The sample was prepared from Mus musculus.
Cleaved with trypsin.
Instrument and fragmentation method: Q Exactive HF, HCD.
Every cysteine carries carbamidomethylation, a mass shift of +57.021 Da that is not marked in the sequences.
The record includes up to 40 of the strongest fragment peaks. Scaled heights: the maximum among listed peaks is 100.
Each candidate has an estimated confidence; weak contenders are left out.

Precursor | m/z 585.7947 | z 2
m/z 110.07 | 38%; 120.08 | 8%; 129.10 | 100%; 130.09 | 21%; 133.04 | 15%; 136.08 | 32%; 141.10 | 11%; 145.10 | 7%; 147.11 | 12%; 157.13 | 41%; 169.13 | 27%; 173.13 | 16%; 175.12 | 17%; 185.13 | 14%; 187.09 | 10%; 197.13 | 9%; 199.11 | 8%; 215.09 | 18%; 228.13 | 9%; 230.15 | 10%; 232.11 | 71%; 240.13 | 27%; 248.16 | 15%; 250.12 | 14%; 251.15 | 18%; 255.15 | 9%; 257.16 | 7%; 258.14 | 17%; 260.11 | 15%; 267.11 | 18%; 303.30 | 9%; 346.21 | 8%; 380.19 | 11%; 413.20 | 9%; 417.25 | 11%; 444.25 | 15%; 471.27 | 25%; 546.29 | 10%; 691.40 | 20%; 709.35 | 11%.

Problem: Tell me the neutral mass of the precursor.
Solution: 1169.575 Da, obtained as 2 × (m/z − 1.00728).

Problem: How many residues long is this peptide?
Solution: 10 residues.

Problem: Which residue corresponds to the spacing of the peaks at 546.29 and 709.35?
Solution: The gap amounts to 163.06; the matching residue is tyrosine (Y) at residue mass 163.06.

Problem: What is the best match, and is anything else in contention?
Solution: AINYYEAAQK
Match probability: 99%
Close rivals: nothing close

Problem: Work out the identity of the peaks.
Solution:
129.10 → y1-H2O
130.09 → y1-NH3
136.08 → imm. Y
147.11 → y1
157.13 → a2
185.13 → b2
257.16 → y2-H2O
258.14 → y2-NH3
346.21 → y3
417.25 → y4
546.29 → y5
709.35 → y6

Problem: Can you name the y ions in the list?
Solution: y1, y3, y4, y5 and y6.

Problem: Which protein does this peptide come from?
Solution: Tetratricopeptide repeat protein 21A (Ttc21a, Q8C0S4), residues 774 to 783.